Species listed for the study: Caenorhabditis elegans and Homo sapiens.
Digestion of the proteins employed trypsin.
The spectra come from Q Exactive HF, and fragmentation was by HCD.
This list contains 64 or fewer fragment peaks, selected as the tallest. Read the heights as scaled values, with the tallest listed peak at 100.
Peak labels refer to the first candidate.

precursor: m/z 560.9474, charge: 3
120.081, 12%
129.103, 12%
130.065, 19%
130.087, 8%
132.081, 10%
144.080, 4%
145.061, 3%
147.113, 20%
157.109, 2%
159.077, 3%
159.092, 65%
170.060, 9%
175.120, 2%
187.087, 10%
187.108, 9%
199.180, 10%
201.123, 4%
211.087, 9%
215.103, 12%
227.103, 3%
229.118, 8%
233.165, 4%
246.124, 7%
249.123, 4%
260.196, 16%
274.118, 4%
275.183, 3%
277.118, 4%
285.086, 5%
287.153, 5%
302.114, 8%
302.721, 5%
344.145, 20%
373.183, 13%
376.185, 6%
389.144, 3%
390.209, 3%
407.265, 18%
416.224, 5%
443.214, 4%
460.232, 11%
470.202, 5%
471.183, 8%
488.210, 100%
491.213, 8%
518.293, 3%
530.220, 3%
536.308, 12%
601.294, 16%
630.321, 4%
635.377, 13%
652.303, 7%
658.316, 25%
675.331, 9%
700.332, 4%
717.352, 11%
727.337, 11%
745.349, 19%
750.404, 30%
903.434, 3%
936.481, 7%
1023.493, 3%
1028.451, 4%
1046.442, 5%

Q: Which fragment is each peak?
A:
mz,ion
147.113,y1 +K
260.196,y2 +L
407.265,y3 +F
536.308,y4 +E
635.377,y5 +V
750.404,y6 +D
936.481,y7 +W
373.183,b3 +RTD
488.210,b4 +D
601.294,b5 +I
658.316,b6 +G
745.349,b7 +S
129.103,y1-H2O
130.087,y1-NH3
518.293,y4-H2O
460.232,y7-NH3^2
470.202,b4-H2O
471.183,b4-NH3
727.337,b7-H2O
1028.451,b9-H2O
630.321,a6
717.352,a7
145.061,internal GS
187.108,internal DV-CO
201.123,internal DI-CO
215.103,internal DV
229.118,internal DI
246.124,internal SW-CO
249.123,internal EF-CO
274.118,internal SW
277.118,internal EF
302.114,internal WD
344.145,internal DDI
376.185,internal VEF
389.144,internal SWD
491.213,internal DVEF
120.081,F immonium
159.092,W immonium

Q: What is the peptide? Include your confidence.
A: RTDDIGSWDVEFLK [very strong]

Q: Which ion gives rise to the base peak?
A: Ion b4 is the peak at m/z 488.210: the first 4 residues (RTDD), charge 1+.

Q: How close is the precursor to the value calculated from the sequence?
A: Theoretical m/z = 560.9458, thus error = +2.9 ppm.